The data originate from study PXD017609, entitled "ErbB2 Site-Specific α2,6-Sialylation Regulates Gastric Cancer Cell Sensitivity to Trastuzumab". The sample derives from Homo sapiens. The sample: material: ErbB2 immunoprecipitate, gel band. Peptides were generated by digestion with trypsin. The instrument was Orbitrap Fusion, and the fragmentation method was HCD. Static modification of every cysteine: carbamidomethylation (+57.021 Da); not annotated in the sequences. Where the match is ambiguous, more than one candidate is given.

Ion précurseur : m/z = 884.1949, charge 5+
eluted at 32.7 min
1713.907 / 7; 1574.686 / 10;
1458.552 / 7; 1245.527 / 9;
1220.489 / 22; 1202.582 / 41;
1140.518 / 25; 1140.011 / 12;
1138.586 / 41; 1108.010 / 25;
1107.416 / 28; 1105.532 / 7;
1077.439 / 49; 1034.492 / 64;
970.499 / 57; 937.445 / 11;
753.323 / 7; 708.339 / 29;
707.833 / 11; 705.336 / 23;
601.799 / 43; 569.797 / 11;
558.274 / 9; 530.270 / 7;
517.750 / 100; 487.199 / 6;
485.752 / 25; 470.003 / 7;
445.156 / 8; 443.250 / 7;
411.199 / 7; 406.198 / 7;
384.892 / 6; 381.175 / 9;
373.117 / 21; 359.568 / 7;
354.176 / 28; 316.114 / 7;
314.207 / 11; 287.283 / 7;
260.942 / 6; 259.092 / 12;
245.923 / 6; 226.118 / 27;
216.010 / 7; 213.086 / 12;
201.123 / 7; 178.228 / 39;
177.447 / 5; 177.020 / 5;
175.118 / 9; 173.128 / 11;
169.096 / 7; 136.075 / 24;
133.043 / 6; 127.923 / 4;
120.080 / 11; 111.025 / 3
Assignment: SLLEDDDM(ox)GDLVDAEEYLVPQQGFFCPDPAPGAGGM(ox)VHHR, probability 90%
Chemical formula: C190H282N50O66S3; Intensity explained: 79%; Cleavages seen: 14 of 39; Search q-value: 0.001; Protein: Receptor tyrosine-protein kinase erbB-2 (ERBB2, P04626); Organism: Homo sapiens
Peak labels:
ion	m/z
y1+ +R	175.118
y9+	937.445
y10+ +P	1034.492
y10++	517.750
y11+ +A	1105.532
y12+ +P	1202.582
y12++	601.799
y14++ +PD	707.833
y15+ +C	1574.686
y21++	1140.011
b2+ +SL	201.123
b3+ +L	314.207
b4+ +E	443.250
b5+ +D	558.274
b10+	1107.416
b11+ +L	1220.489
y10-CH4SO+	970.499
y10-CH4SO++	485.752
y12-CH4SO+	1138.586
y12-CH4SO++	569.797
y21-CH4SO++	1108.010
a2+	173.128
internal-PA	169.096
internal-PD	213.086
internal-PQ	226.118
internal-EE	259.092
internal-DAE	316.114
internal-PQQ	354.176
internal-CPD	373.117
internal-PDPA	381.175
internal-EYL	406.198
internal-PQQG	411.199
internal-DAEE	445.156
internal-PGAGGM(ox)	487.199
internal-PQQGFF	705.336
Imm-F	120.080
Imm-C(cam)	133.043
Imm-Y	136.075
y21++ isotope	1140.518